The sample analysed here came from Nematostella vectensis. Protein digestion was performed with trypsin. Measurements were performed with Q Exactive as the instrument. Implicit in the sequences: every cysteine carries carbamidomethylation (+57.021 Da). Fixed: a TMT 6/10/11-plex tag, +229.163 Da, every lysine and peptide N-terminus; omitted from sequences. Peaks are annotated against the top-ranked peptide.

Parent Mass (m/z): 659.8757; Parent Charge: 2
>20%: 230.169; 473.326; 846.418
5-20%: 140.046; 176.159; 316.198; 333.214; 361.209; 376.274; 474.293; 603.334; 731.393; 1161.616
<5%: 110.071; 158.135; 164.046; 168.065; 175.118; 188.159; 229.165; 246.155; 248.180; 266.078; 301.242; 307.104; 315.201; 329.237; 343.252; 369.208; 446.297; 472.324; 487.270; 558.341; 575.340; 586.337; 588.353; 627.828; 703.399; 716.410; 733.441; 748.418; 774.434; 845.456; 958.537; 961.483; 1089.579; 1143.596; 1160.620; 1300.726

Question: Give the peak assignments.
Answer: 376.274 y1 +K, 473.326 y2 +P, 588.353 y3 +D, 716.410 y4 +Q, 845.456 y5 +E, 958.537 y6 +I, 361.209 b1 +M, 474.293 b2 +I, 603.334 b3 +E, 731.393 b4 +Q, 846.418 b5 +D, 333.214 a1, 446.297 a2, 575.340 a3, 703.399 a4, 230.169 whole tag

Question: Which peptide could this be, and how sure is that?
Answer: MIEQDPK (99%)

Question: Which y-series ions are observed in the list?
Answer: y1, y2, y3, y4, y5 and y6.